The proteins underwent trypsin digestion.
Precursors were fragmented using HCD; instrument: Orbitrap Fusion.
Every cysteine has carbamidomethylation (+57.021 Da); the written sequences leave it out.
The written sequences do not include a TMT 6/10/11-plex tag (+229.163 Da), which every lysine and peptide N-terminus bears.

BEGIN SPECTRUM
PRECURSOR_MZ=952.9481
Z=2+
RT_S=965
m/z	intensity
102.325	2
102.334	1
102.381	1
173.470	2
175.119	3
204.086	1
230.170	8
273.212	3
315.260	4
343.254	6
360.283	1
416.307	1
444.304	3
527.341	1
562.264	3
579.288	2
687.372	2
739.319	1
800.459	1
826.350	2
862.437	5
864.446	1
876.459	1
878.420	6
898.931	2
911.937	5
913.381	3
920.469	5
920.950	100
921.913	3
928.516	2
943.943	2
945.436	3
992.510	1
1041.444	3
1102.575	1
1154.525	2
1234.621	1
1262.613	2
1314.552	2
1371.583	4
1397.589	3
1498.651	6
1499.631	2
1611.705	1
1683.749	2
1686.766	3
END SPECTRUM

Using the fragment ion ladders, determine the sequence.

The uncharged mass of the precursor at m/z 952.9481 (2+) is 1903.882 Da.

The y ladder begins at 19.018 (water plus a proton) and is read from the C-terminus:
y1 175.119: +156.101 = R
y(n) 579.288: +404.169 = a gap, left open
y(n) 739.319: +160.031 = C(+57.02)
y(n) 826.350: +87.031 = S
y(n) 913.381: +87.031 = S
y(n) 1041.444: +128.063 = Q
y(n) 1154.525: +113.081 = L/I
y(n) 1314.552: +160.027 = C(+57.02)
Gap between the last y ion and the whole peptide (MH+): 590.34 = a gap, left open

From a start of one proton (1.007), the b ions read from the N-terminal end:
b1 343.254: +342.247 = L/I with the terminal +229.16
b2 444.304: +101.050 = T
b(n) 864.446: +420.142 = a gap, left open
b(n) 992.510: +128.064 = Q

Joining the ladders at b 444.304 and y 1314.552: 147.04 = M(+15.99)

What the steps support is LTM(ox)CLQSSC<404.169>R; they leave the rest open. I and L are not distinguished.

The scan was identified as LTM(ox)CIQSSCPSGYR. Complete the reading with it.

404.169 = PSGY (calculated 404.170)
The peptide's calculated mass is 1903.879 Da.

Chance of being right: 0.99
What each peak is:
m/z 920.95: p-CH4SO++
m/z 230.17: cleaved tag
m/z 343.25: b1
m/z 315.26: a1
m/z 1041.44: y9
m/z 1397.59: y12-CH4SO
m/z 913.38: y8
m/z 175.12: y1
m/z 444.30: b2
m/z 562.26: y5-NH3
m/z 1154.53: y10
m/z 1314.55: y11
m/z 928.52: b6-CH4SO
m/z 943.94: p-H2O++
m/z 579.29: y5
m/z 687.37: b4-CH4SO
m/z 1262.61: b9-CH4SO
m/z 826.35: y7
m/z 800.46: b5-CH4SO
m/z 527.34: b3-CH4SO
m/z 864.45: b5
m/z 739.32: y6
m/z 992.51: b6
m/z 1102.58: b8-CH4SO
m/z 416.31: a2